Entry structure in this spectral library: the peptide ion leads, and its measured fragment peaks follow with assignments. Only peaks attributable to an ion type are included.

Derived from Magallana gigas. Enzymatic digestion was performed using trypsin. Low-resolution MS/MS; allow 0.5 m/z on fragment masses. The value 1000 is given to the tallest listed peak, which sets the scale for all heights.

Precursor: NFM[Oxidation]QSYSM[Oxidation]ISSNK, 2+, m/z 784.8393
348.28  112 [y6++ or y3]
435.18  453 [y4]
537.15  92 [b4]
548.22  141 [y5]
607.18  61 [b5-NH3]
624.21  95 [b5]
654.37  547 [y11++]
695.32  104 [y6]
727.63  152 [y12++]
776.16  1000 [precursor-H2O++]
945.32  351 [y8]
946.39  139 [y8 13C]
1021.32  60 [b8]
1032.43  371 [y9]
1033.40  156 [y9 13C]
1116.36  75 [b9-H2O]
1117.43  108 [b9-NH3]
1134.37  272 [b9]
1135.41  158 [b9 13C]
1143.45  53 [y10-NH3]
1160.39  262 [y10]
1161.45  142 [y10 13C]
1221.42  95 [b10]
1222.48  58 [b10 13C]
1307.46  143 [y11]
1308.56  147 [b11]
Conf.: 99%

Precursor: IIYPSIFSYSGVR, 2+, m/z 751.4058
227.16  31 [b2]
390.32  57 [b3]
556.88  236 [y10++]
638.44  1000 [y11++]
668.40  58 [y6]
687.42  64 [b6]
688.39  15 [b6 13C]
815.38  158 [y7]
928.51  30 [y8]
929.53  12 [y8 13C]
1015.44  30 [y9]
1016.52  15 [y9 13C]
1112.52  663 [y10]
1113.51  190 [y10 13C]
1275.61  178 [y11]
1276.60  93 [y11 13C]
Conf.: 99%

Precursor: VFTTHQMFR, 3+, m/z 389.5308
120.11  37 [immonium F]
175.16  64 [y1]
219.17  152 [a2]
247.21  112 [b2]
359.76  20 [y5++]
383.69  585 [precursor-H2O+++]
410.43  31 [y6++]
460.92  1000 [y7++]
525.47  372 [y8-H2O++]
534.39  252 [y8++]
Conf.: 99%

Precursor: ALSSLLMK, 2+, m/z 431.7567
157.13  56 [a2]
185.11  65 [b2]
422.60  1000 [precursor-H2O++]
678.36  371 [y6]
679.36  78 [y6 13C]
Conf.: 95%

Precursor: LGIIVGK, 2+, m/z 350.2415
143.14  75 [a2]
147.25  33 [y1]
171.13  308 [b2]
204.14  104 [y2]
265.34  197 [y5++]
284.26  237 [b3]
303.31  252 [y3]
397.33  101 [b4]
416.41  931 [y4]
417.38  139 [y4 13C]
496.38  91 [b5]
497.40  30 [b5 13C]
529.36  950 [y5]
530.33  246 [y5 13C]
553.34  35 [b6]
586.39  1000 [y6]
587.37  344 [y6 13C]
Conf.: 99%